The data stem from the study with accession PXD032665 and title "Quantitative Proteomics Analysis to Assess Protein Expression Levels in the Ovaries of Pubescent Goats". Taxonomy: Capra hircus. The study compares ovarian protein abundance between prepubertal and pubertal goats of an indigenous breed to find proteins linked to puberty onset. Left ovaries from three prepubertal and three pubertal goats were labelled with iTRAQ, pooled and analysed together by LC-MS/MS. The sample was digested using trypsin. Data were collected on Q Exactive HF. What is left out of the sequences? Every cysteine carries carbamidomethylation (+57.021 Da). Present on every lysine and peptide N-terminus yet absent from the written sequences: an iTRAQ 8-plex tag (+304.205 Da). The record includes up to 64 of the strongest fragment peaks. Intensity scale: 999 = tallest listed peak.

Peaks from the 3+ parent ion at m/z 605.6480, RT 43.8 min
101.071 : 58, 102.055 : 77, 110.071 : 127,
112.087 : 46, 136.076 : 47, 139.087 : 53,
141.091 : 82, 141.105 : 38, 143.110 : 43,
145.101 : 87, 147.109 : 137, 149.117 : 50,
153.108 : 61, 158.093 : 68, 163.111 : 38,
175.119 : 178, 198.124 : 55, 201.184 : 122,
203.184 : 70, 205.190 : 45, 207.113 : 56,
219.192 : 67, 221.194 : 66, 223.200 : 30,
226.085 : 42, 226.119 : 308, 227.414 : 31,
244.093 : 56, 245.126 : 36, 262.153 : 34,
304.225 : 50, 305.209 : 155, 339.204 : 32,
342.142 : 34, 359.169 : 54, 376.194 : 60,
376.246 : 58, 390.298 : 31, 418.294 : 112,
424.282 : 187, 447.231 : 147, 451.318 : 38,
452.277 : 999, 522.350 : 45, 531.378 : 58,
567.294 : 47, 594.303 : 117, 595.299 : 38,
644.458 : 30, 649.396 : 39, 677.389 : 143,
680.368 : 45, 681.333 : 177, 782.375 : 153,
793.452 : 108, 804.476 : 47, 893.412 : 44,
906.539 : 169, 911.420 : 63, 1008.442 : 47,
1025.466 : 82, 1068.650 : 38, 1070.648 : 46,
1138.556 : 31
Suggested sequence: FPQLNETSFANSR
Certainty: 0.99
PTMs: only the fixed ones
Mass error: -2.4 ppm
Explained intensity: 57%
Residues the ladder does not order: P2-Q3
Labelled peaks: 101.07 (imm. Q), 102.06 (imm. E), 112.09 (imm. R-NH3), 158.09 (y1-NH3), 175.12 (y1), 198.12 (int. PQ-CO), 226.12 (int. PQ), 244.09 (int. NE), 245.13 (y2-NH3), 262.15 (y2), 339.20 (int. PQL), 359.17 (y3-NH3), 376.19 (y3), 424.28 (a1), 447.23 (y4), 452.28 (b1), 594.30 (y5), 649.40 (a3), 677.39 (b3), 681.33 (y6), 782.38 (y7), 893.41 (y8-H2O), 911.42 (y8), 1008.44 (y9-NH3), 1025.47 (y9), 1138.56 (y10)